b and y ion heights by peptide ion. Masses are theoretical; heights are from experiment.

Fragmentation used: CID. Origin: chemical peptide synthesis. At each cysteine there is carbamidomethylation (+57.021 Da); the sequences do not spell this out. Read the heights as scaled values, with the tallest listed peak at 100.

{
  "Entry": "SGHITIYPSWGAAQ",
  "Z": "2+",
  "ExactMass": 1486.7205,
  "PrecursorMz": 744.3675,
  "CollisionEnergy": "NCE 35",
  "mz": [218.114, 282.120, 346.172, 386.703, 395.204, 496.251, 532.251, 571.785, 600.296, 609.336, 619.283, 635.814, 671.333, 672.341, 700.852, 716.336, 772.399, 869.452, 879.400, 956.484, 992.484, 1093.531, 1142.563, 1199.584, 1270.621, 1341.659, 1343.674],
  "height": [3, 2, 5, 2, 3, 5, 11, 2, 3, 49, 4, 19, 25, 22, 1, 95, 100, 4, 63, 14, 4, 4, 17, 5, 23, 29, 1],
  "ion": ["y2", "b3", "y4", "b7++", "b4", "b5", "y5", "b10++", "b11++", "b6", "y6", "b12++", "b13++", "y12++", "y13++", "y7", "b7", "b8", "y8", "b9", "y9", "y10", "b10", "b11", "b12", "b13", "y12"]
}

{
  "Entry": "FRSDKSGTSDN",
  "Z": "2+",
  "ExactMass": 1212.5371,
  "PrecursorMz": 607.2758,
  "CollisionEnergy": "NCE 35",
  "mz": [304.177, 335.120, 361.185, 436.167, 440.220, 483.736, 493.189, 506.236, 533.742, 541.249, 580.221, 634.331, 708.316, 721.363, 778.384, 879.432, 910.375, 966.464, 1081.491],
  "height": [6, 1, 1, 2, 4, 5, 4, 25, 2, 100, 18, 14, 8, 4, 8, 5, 5, 1, 4],
  "ion": ["b2", "y3", "b6++", "y4", "b8++", "b9++", "y5", "b4", "y10++", "b10++", "y6", "b5", "y7", "b6", "b7", "b8", "y9", "b9", "b10"]
}

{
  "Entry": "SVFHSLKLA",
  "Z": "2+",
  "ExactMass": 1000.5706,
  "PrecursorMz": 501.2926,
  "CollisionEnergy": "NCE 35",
  "mz": [187.108, 203.139, 331.234, 334.176, 336.179, 400.227, 408.242, 444.318, 456.769, 457.777, 471.235, 531.350, 558.267, 668.409, 671.351, 799.446, 815.477, 912.530],
  "height": [5, 10, 4, 8, 2, 12, 62, 8, 100, 8, 14, 12, 6, 15, 13, 23, 13, 1],
  "ion": ["b2", "y2", "y3", "b3", "b6++", "b7++", "y7++", "y4", "b8++", "y8++", "b4", "y5", "b5", "y6", "b6", "b7", "y7", "b8"]
}